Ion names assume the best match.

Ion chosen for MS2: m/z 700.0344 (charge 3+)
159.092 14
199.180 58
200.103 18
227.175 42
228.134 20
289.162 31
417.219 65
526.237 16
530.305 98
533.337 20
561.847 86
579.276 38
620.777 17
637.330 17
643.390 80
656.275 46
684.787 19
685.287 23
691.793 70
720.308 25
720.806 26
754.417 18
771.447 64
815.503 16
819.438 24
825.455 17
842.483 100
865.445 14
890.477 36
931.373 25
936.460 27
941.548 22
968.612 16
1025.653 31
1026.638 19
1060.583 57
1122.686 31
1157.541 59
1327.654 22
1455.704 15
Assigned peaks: 199.180 = a2, 200.103 = internal AQ, 227.175 = b2, 289.162 = y3, 417.219 = y4, 530.305 = y5, 579.276 = b10 2+, 643.390 = y6, 754.417 = y7-NH3, 771.447 = y7, 825.455 = y8-NH3, 842.483 = y8, 936.460 = y17 2+, 941.548 = y9, 1157.541 = b10, 1327.654 = b12, 1455.704 = b13
Best candidate: LLFAC[+57.0215]HATNEVAQLIQGGR (very likely, 90%)
Calculated monoisotopic mass: 2097.0789 Da | Error: +1.2 ppm | Order not shown by the fragments: F3-E10, G17-R19
Likely also present: GGLIGLAAC[+57.0215]SIALGK, 2+, precursor 700.90. Ions: 228.134 = b3, 819.438 = y8, 890.477 = y9, 1060.583 = y11

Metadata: Source organism: Homo sapiens. Sample details: run type: fraction series; strain: Hep3B; material: cells; health: hepatocellular carcinoma; method: Q Exactive, data-dependent LC-MS/MS; fraction: fraction 20. The spectra were recorded with HCD fragmentation.